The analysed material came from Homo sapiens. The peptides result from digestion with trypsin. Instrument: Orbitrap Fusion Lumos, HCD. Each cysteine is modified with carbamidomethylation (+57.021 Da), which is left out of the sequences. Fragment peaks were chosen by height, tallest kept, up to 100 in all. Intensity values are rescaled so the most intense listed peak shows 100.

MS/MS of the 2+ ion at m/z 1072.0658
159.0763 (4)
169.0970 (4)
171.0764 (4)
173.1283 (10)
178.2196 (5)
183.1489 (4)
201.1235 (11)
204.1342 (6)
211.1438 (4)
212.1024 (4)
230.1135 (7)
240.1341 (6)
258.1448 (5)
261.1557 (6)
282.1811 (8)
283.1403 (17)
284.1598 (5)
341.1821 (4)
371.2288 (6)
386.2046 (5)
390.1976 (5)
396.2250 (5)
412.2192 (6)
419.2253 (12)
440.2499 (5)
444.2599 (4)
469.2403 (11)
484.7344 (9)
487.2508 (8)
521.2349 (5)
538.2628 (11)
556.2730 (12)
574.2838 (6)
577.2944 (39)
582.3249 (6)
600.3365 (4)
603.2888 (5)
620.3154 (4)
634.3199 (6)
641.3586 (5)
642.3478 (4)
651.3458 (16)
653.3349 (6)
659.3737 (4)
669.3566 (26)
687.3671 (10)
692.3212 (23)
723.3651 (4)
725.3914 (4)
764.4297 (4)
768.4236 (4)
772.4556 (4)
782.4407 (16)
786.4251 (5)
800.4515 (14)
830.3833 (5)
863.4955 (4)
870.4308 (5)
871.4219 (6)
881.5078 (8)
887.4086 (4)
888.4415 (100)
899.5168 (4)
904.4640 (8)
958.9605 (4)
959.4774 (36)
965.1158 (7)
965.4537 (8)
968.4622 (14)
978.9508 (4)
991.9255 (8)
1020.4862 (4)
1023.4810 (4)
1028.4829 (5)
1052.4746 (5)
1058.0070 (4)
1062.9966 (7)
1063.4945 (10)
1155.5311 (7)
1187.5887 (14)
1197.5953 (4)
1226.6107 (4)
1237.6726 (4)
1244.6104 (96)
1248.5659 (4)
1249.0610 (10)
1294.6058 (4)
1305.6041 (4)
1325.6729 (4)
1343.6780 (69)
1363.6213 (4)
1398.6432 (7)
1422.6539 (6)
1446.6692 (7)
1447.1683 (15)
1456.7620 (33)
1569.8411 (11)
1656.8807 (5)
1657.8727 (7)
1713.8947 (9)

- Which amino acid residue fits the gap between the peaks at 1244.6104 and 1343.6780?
  They sit 99.0676 apart, and that matches valine (V) (residue mass 99.0684).

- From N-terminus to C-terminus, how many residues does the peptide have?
  Residues: 22.

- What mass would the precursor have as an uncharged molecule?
  First m/z − 1.00728, then × 2: 2142.117 Da.

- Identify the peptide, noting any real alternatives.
  1. SLTQGSLIVGDLAPVN[Deamidated]GTSQGK (confident)

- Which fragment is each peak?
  {"204.1342": "y2", "419.2253": "y4", "577.2944": "y6", "692.3212": "y7", "888.4415": "y9", "959.4774": "y10", "1187.5887": "y12", "1244.6104": "y13", "1343.6780": "y14", "1456.7620": "y15", "1569.8411": "y16", "1656.8807": "y17", "1713.8947": "y18", "201.1235": "b2", "487.2508": "b5", "574.2838": "b6", "687.3671": "b7", "800.4515": "b8", "899.5168": "b9", "870.4308": "y9-H2O", "871.4219": "y9-NH3", "1226.6107": "y13-H2O", "1325.6729": "y14-H2O", "284.1598": "b3-H2O", "412.2192": "b4-H2O", "469.2403": "b5-H2O", "556.2730": "b6-H2O", "669.3566": "b7-H2O", "782.4407": "b8-H2O", "881.5078": "b9-H2O", "1237.6726": "b13-H2O", "173.1283": "a2", "659.3737": "a7", "772.4556": "a8", "159.0763": "int GT", "169.0970": "int AP", "212.1024": "int TQ-H2O", "230.1135": "int TQ", "240.1341": "int GSL-H2O", "258.1448": "int GSL", "282.1811": "int LAP", "371.2288": "int GSLI", "386.2046": "int QGSL", "1657.8727": "y17 13C"}